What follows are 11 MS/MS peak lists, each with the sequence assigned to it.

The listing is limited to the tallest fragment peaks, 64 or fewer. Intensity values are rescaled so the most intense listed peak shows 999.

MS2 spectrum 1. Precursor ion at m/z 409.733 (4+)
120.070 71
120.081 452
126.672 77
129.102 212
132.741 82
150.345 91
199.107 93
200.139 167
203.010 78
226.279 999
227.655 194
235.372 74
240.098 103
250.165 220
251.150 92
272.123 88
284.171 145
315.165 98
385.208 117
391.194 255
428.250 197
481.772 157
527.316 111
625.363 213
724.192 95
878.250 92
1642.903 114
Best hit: AKDLVEQNIDILHK 0.90
Explained intensity: 28%
Precursor neutral mass: 1634.903 Da
Peak labels: 625.363 (y5), 129.102 (y1-H2O), 428.250 (b4), 200.139 (b2), 481.772 (y8-H2O^2), 284.171 (y2), 527.316 (b5), 315.165 (b3)

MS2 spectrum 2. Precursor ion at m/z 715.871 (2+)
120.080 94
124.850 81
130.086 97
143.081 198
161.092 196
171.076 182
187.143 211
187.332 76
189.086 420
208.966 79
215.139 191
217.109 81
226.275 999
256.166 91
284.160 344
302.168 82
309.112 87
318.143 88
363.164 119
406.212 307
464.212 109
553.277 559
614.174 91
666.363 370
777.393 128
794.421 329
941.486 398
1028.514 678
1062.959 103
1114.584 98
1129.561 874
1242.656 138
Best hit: STITSFQIFC[Carbamidomethyl]VK 0.99
Explained intensity: 74%
Precursor neutral mass: 1429.727 Da
Peak labels: 1129.561 (y9), 1028.514 (y8), 553.277 (y4), 189.086 (b2), 941.486 (y7), 666.363 (y5), 284.160 (b3-H2O), 794.421 (y6), 406.212 (y3), 187.143 (internal-TI-CO), 161.092 (a2), 215.139 (internal-TI), 171.076 (b2-H2O), 1242.656 (y10), 777.393 (y6-NH3), 363.164 (internal-SFQ), 464.212 (internal-TSFQ), 130.086 (y1-NH3), 120.080 (imm F), 302.168 (b3)

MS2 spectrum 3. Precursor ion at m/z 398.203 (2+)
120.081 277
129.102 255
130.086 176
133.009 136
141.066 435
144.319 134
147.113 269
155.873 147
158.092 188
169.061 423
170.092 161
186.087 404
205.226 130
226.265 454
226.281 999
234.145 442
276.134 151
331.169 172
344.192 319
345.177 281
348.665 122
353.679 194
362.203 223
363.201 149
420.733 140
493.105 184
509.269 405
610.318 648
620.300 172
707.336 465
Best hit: ANTFQSK 0.99
Explained intensity: 59%
Precursor neutral mass: 794.391 Da
Peak labels: 610.318 (y5), 707.336 (y6-NH3), 234.145 (y2), 169.061 (b2-NH3), 509.269 (y4), 186.087 (b2), 344.192 (y3-H2O), 345.177 (y3-NH3), 120.081 (imm F), 147.113 (y1), 129.102 (y1-H2O), 362.203 (y3), 353.679 (y6-H2O^2), 158.092 (a2), 130.086 (y1-NH3), 276.134 (internal-FQ)

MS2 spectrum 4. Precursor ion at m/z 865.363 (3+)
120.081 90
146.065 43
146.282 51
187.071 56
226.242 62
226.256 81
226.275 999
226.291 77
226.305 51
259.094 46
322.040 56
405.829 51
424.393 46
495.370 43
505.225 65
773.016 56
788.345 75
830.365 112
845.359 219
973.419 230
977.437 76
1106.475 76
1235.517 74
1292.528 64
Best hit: TRQEEADFEEGEEAGAGPADDGGEK 0.90
Explained intensity: 39%
Precursor neutral mass: 2593.067 Da
Peak labels: 973.419 (y11), 845.359 (y9), 830.365 (b7), 120.081 (imm F), 1106.475 (b9), 977.437 (b8), 788.345 (y8), 1235.517 (b10), 505.225 (y5), 1292.528 (b11)

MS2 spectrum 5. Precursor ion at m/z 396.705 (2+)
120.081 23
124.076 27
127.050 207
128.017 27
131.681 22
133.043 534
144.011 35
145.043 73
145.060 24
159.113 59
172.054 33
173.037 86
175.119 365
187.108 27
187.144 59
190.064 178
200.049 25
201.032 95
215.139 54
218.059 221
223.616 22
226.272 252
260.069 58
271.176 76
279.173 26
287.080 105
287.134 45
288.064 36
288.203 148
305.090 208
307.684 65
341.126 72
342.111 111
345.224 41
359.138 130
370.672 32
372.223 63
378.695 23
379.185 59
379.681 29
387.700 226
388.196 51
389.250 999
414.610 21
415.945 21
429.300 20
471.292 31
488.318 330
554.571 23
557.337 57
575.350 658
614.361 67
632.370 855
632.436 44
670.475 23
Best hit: C[Carbamidomethyl]GSVTIR 0.99
Explained intensity: 79%
Precursor neutral mass: 791.395 Da
Peak labels: 389.250 (y3), 632.370 (y6), 575.350 (y5), 133.043 (a1), 175.119 (y1), 488.318 (y4), 387.700 (parent-H2O^2), 218.059 (b2), 305.090 (b3), 127.050 (internal-GS-H2O), 190.064 (a2), 288.203 (y2), 287.080 (b3-H2O), 271.176 (y2-NH3), 614.361 (y6-H2O), 307.684 (y6-H2O^2), 372.223 (y3-NH3), 159.113 (internal-SV-CO), 187.144 (internal-TI-CO), 557.337 (y5-H2O), 215.139 (internal-TI), 471.292 (y4-NH3), 187.108 (internal-SV), 279.173 (y5-H2O^2), 200.049 (b2-H2O), 145.060 (internal-GS)

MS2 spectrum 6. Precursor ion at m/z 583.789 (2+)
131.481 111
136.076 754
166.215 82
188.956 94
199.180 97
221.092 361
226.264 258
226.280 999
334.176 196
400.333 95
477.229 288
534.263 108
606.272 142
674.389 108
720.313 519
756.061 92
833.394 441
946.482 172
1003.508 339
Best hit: YGLLNESQDK 0.99
Explained intensity: 61%
Precursor neutral mass: 1165.563 Da
Peak labels: 136.076 (imm Y), 720.313 (y6), 833.394 (y7), 221.092 (b2), 1003.508 (y9), 477.229 (y4), 334.176 (b3), 946.482 (y8), 606.272 (y5)

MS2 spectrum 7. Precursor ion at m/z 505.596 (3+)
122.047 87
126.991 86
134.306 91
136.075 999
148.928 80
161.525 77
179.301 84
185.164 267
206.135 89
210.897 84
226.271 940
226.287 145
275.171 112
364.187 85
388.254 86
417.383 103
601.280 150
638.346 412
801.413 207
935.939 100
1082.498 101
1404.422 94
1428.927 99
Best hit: VLGTDDLYSYLQK 0.90
Explained intensity: 51%
Precursor neutral mass: 1513.766 Da
Peak labels: 136.075 (imm Y), 638.346 (y5), 185.164 (a2), 801.413 (y6), 601.280 (b6), 275.171 (y2), 388.254 (y3), 364.187 (internal-LYS)

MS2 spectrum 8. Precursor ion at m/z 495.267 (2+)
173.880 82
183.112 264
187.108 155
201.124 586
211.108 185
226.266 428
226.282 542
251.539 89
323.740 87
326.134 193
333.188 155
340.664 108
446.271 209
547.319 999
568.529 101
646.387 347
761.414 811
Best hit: EVDVTLSAR 0.99
Explained intensity: 65%
Precursor neutral mass: 988.519 Da
Peak labels: 547.319 (y5), 761.414 (y7), 201.124 (a2), 646.387 (y6), 446.271 (y4), 326.134 (b3-H2O), 211.108 (b2-H2O), 333.188 (y3)

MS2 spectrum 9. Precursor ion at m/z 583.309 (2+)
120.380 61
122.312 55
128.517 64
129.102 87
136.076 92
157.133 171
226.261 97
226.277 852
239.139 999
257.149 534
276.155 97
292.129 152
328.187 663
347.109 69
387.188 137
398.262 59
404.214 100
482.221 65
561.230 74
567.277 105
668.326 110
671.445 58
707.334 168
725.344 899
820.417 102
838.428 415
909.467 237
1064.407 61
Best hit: [Acetyl]-TIAIGTYQEK 0.99
Explained intensity: 74%
Precursor neutral mass: 1164.603 Da
Peak labels: 239.139 (b2-H2O), 725.344 (y6), 328.187 (b3), 257.149 (b2), 838.428 (y7), 909.467 (y8), 707.334 (y6-H2O), 292.129 (internal-YQ), 387.188 (y3-NH3), 668.326 (y5), 567.277 (y4), 820.417 (y7-H2O), 404.214 (y3), 276.155 (y2), 136.076 (imm Y), 129.102 (y1-H2O)

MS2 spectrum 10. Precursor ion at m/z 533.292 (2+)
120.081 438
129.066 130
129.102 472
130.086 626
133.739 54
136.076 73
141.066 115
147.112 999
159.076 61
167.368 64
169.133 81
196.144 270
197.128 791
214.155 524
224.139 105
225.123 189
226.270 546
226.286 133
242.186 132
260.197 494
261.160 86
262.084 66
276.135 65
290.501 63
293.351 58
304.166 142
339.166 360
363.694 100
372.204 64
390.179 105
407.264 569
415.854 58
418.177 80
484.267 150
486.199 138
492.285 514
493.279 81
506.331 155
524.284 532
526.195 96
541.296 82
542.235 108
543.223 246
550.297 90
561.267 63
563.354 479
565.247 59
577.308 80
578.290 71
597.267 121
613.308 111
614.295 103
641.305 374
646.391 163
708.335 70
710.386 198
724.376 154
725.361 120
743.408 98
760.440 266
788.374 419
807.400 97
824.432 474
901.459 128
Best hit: QLNM[Oxidation]GVFLK 0.99
Explained intensity: 63%
Precursor neutral mass: 1064.569 Da
Peak labels: 147.112 (y1), 130.086 (y1-NH3), 407.264 (y3), 524.284 (parent-H2O^2), 214.155 (a2), 260.197 (y2), 563.354 (y5), 824.432 (y7), 129.102 (y1-H2O), 120.081 (imm F), 788.374 (b7-H2O), 641.305 (b6-H2O), 339.166 (b3-NH3), 543.223 (b5-NH3), 710.386 (y6), 225.123 (b2-NH3), 646.391 (y6-CH4SO), 506.331 (y4), 304.166 (internal-GVF), 486.199 (b4-NH3), 242.186 (y2-H2O), 901.459 (b8-H2O), 542.235 (b5-H2O), 224.139 (b2-H2O), 807.400 (y7-NH3), 261.160 (internal-FL), 418.177 (internal-NM[Oxidation]GV), 262.084 (internal-NM[Oxidation])

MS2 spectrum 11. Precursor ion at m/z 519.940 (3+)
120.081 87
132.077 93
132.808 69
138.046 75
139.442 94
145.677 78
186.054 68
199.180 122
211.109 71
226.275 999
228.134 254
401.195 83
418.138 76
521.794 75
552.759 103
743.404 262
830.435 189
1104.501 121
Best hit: LNIINC[Carbamidomethyl]SPDDIKR 0.90
Explained intensity: 34%
Precursor neutral mass: 1556.798 Da
Peak labels: 743.404 (y6), 228.134 (b2), 830.435 (y7), 1104.501 (y9), 552.759 (y9^2), 211.109 (b2-NH3)

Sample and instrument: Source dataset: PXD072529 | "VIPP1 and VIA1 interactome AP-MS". Species in the dataset: Synechocystis sp. PCC 6803 and Chlamydomonas reinhardtii. The sample: extract: co-immunoprecipitation eluate, in-gel trypsin digest. Enzyme: trypsin. Fragmentation by HCD.